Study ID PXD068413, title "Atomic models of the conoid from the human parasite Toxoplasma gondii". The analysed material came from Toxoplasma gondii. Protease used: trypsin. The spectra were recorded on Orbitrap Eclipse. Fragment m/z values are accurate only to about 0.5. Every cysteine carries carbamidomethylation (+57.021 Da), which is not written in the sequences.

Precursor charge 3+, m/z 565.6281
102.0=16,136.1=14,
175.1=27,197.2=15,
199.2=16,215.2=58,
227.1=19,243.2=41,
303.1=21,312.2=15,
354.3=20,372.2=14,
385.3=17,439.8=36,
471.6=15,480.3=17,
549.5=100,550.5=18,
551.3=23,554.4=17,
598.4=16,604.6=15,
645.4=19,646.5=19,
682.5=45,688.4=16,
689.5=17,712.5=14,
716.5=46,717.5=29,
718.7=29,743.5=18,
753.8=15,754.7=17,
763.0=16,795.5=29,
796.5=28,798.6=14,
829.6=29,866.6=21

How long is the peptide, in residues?
Its length is 14 residues.

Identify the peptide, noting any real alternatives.
LEEELNTAIQEIHR
Assignment confidence: 99%

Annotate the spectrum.
175.1: y1, 215.2: a2, 243.2: b2, 312.2: y2, 354.3: b3-H2O, 372.2: b3, 554.4: y4, 682.5: y5, 795.5: y6, 829.6: b7, 866.6: y7

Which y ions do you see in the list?
y1, y2, y4, y5, y6 and y7.

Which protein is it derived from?
Spindle assembly abnormal protein 6 N-terminal domain-containing protein (TGME49_306430, S8F1W0), residues 828 to 841.

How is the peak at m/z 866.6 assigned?
The annotation at m/z 866.6 is y7, which stands for the last 7 residues (AIQEIHR), charge 1+.